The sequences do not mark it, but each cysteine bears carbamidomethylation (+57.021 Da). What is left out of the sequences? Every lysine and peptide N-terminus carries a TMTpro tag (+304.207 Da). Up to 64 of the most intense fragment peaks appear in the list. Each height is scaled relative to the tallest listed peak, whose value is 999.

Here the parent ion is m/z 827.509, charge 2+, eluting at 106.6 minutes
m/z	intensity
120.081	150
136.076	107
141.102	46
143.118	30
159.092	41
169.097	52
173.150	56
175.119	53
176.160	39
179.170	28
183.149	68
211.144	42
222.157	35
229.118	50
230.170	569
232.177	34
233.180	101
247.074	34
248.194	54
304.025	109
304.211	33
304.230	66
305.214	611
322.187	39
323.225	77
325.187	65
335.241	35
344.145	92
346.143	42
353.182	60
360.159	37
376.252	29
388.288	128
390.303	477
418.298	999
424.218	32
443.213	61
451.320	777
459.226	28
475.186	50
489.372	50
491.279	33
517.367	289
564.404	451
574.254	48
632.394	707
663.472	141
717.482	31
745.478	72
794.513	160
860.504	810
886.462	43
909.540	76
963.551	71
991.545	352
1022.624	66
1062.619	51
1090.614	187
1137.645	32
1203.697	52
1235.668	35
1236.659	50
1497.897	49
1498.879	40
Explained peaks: int(DL) (229.118), int(DM) (247.074), whole tag (305.214), int(DLD) (344.145), int(DMV) (346.143), int(LDM) (360.159), a1 (390.303), b1 (418.298), int(VDLD) (443.213), y1 (451.320), int(LDMV) (459.226), int(DLDM) (475.186), a2 (489.372), b2 (517.367), y2 (564.404), b3 (632.394), y3 (663.472), a4 (717.482), b4 (745.478), y4 (794.513), b5 (860.504), y5 (909.540), a6 (963.551), b6 (991.545), y6 (1022.624), a7 (1062.619), b7 (1090.614), y7 (1137.645), b8 (1203.697)
Proposed peptide: LVDLDMVLK
Est. probability: 99%
Not ruled out: n/a
Modifications: only the fixed ones | Calculated mass: 1653.0032 Da | Share of listed intensity explained: 73% | Bonds covered: 8 of 8 | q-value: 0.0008 | Protein: Aldehyde dehydrogenase, mitochondrial (Aldh2, P11884) | Residues: 138-146 | Taxon: Rattus norvegicus | Termini: one end was not made by the enzyme

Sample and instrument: Sample origin: Rattus norvegicus. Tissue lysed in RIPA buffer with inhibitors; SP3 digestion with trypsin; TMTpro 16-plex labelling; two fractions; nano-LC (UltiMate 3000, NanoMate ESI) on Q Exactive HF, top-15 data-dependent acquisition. Recorded for this sample: strain: Wistar (RjHan:WI), male; material: liver; fraction: 1. Proteolysis: trypsin. Instrument and fragmentation method: Q Exactive HF, HCD.